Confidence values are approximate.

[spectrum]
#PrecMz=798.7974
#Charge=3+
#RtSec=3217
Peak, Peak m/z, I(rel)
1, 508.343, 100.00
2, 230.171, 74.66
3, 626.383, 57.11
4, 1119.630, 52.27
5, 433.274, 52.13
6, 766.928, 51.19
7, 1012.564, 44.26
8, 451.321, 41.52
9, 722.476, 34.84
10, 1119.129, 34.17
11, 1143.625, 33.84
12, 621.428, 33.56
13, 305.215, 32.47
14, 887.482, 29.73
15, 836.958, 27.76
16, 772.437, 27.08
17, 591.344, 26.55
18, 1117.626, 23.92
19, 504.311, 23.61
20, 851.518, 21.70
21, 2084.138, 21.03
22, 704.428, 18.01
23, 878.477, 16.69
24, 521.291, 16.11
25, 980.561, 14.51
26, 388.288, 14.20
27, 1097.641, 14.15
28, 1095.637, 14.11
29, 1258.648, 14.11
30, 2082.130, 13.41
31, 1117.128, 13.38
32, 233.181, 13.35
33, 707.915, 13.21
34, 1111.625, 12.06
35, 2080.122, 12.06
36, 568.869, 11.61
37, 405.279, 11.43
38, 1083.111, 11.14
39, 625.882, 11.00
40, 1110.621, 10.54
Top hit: (tmtpro)-QASLK(tmtpro)DYEETIGK(tmtpro) (0.99)
Mods: a TMTpro tag on the N-terminus, a TMTpro tag on K5 and a TMTpro tag on K13
Chemical formula: C88[13C]21H179N19[15N]6O33
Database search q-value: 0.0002
Observed mass: 2393.370 Da
Order taken from the database: none
Fragment annotation:
451.32  y1
508.34  y2
621.43  y3
722.48  y4
851.52  y5
980.56  y6
1143.63  y7
1258.65  y8
433.27  b1
504.31  b2
591.34  b3
704.43  b4
568.87  b5^2
626.38  b6^2
707.92  b7^2
772.44  b8^2
836.96  b9^2
887.48  b10^2
878.48  b10-18^2
405.28  a1
305.22  tag ion

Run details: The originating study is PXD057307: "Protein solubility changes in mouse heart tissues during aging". Organism(s): Mus musculus. The sample: material: heart tissue; fraction: 40. Digestion protease: trypsin. The instrument was Q Exactive HF, and the fragmentation method was HCD.